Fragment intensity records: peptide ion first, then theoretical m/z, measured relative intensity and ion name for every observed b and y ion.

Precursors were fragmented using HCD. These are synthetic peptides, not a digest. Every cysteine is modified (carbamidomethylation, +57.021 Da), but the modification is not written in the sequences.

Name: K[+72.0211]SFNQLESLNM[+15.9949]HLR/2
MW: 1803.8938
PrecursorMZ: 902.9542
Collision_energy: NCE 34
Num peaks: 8
175.119 100 y1
288.155 8 b2
288.203 33 y2
435.224 21 b3
572.297 9 y4
686.340 7 y5
799.424 5 y6
886.456 9 y7

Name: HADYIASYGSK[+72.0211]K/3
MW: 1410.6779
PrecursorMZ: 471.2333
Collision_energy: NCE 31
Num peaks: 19
147.113 18 y1
209.103 19 b2
246.145 4 y4(2+)
300.642 6 b5(2+)
324.130 22 b3
327.676 11 y5(2+)
336.161 1 b6(2+)
347.229 23 y2
434.261 20 y3
461.209 4 b8(2+)
487.194 88 b4
491.282 100 y4
600.278 60 b5
654.346 34 y5
671.315 34 b6
741.378 50 y6
758.347 15 b7
812.415 18 y7
921.410 1 b8

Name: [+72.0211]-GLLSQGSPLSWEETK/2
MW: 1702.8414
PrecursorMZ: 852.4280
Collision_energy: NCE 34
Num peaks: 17
147.113 10 y1
243.134 100 b2
248.160 17 y2
356.218 54 b3
377.203 9 y3
443.250 21 b4
506.246 25 y4
571.309 3 b5
628.330 19 b6
692.325 21 y5
779.357 34 y6
892.441 4 y7
989.494 72 y8
1076.526 18 y9
1133.547 61 y10
1261.606 8 y11
1348.638 30 y12

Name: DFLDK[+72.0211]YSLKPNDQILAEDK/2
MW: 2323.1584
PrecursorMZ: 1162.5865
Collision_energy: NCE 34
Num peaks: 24
147.113 16 y1
262.140 56 y2
263.103 53 b2
376.187 19 b3
391.182 17 y3
462.219 47 y4
491.214 21 b4
575.304 37 y5
688.388 9 y6
691.330 37 b5
816.446 12 y7
854.393 14 b6
917.483 6 y15(2+)
931.473 8 y8
941.425 6 b7
1045.516 6 y9
1054.509 4 b8
1142.569 100 y10
1270.664 33 y11
1383.748 8 y12
1470.780 24 y13
1508.727 6 b12
1633.843 13 y14
1636.785 5 b13

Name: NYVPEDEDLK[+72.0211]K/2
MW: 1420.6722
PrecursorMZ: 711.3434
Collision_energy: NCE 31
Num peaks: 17
147.113 9 y1
278.114 77 b2
347.229 15 y2
377.182 65 b3
410.208 1 y6(2+)
460.313 8 y3
523.256 27 y8(2+)
572.790 2 y9(2+)
575.340 8 y4
704.383 7 y5
819.409 9 y6
847.347 1 b7
948.452 6 y7
1045.505 100 y8
1075.458 1 b9
1144.573 7 y9
1275.574 1 b10

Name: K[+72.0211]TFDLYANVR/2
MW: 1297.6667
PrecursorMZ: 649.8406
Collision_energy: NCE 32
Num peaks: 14
175.119 24 y1
302.171 48 b2
368.211 2 y6(2+)
388.230 12 y3
449.239 12 b3
459.267 27 y4
499.259 2 y8(2+)
564.266 13 b4
622.331 46 y5
677.350 3 b5
735.415 42 y6
850.442 49 y7
997.510 100 y8
1098.558 39 y9

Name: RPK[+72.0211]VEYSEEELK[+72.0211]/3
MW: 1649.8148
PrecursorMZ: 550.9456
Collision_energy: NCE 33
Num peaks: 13
110.071 13 y1(2+)
227.642 55 b3(2+)
254.161 32 b2
454.277 46 b3
461.261 12 y3
553.346 64 b4
590.303 23 y4
682.388 100 b5
719.346 26 y5
806.378 59 y6
845.452 19 b6
969.441 35 y7
1098.484 7 y8